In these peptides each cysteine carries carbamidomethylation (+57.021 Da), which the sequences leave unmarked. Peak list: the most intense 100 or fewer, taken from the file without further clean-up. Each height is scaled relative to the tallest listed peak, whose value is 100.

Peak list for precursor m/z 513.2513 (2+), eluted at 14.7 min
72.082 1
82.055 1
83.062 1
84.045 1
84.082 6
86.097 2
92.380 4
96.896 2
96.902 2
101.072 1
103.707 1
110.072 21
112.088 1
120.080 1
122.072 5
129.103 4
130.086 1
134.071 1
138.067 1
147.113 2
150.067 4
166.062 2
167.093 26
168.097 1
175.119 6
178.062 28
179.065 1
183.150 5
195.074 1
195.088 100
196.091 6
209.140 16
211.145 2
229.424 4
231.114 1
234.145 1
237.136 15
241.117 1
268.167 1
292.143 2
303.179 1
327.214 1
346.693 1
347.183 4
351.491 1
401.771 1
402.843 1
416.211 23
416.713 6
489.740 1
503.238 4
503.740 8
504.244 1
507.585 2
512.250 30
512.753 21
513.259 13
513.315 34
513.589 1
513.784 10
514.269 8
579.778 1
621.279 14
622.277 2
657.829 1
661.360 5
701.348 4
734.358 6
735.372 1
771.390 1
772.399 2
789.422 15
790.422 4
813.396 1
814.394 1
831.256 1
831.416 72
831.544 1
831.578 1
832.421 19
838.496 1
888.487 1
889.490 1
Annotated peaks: 175.119 y1 +R | 303.179 y3 +GA | 621.279 y6 +GCT | 734.358 y7 +L | 831.416 y8 +P | 416.211 y8++ | 195.088 b2 +GH | 292.143 b3 +P | 167.093 a2 | 183.150 int PL-CO | 211.145 int PL | 268.167 int PLG | 86.097 immonium L/I | 110.072 immonium H | 112.088 immonium R-NH3 | 168.097 a2 M+1 | 196.091 b2 M+1 | 416.713 y8++ M+1 | 622.277 y6 M+1 | 832.421 y8 M+1
Possible peptides: {"GHPLGCTGAR": "65%"}
Observed mass: 1024.488 Da

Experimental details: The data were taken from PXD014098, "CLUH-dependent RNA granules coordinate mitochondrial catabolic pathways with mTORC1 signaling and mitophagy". Material from Mus musculus was analysed. Sample details: material: primary hepatocytes; genotype: liver-specific Cluh knockout. The digestion used trypsin. Data were collected with HCD fragmentation on Q Exactive.